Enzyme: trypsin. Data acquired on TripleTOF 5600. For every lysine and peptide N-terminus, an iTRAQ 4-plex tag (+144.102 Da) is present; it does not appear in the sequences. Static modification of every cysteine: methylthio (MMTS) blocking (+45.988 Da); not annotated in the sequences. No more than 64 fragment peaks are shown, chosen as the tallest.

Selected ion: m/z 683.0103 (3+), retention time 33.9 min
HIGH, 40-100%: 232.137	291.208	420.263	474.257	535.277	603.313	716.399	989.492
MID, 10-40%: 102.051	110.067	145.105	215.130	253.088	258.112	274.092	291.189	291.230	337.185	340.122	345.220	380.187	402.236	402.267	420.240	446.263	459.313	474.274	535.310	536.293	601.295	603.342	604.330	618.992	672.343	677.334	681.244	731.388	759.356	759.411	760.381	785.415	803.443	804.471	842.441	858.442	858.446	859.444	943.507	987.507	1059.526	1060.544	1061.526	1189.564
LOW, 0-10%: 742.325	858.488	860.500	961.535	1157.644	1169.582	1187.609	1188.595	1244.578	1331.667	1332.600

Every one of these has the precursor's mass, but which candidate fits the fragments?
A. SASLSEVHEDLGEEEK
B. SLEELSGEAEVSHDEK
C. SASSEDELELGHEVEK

B; SLEELSGEAEVSHDEK. Count the b and y ions that match: 2 for A, 15 for B and 4 for C.

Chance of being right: 99%
Peak identities: 420.263 [y2], 535.277 [y3], 672.343 [y4], 380.187 [y5^2], 858.446 [y6], 1244.578 [y10], 232.137 [b1], 345.220 [b2], 474.274 [b3], 603.313 [b4], 716.399 [b5], 803.443 [b6], 989.492 [b8], 1060.544 [b9], 1189.564 [b10], 785.415 [b6-H2O], 842.441 [b7-H2O], 677.334 [precursor-NH3^3]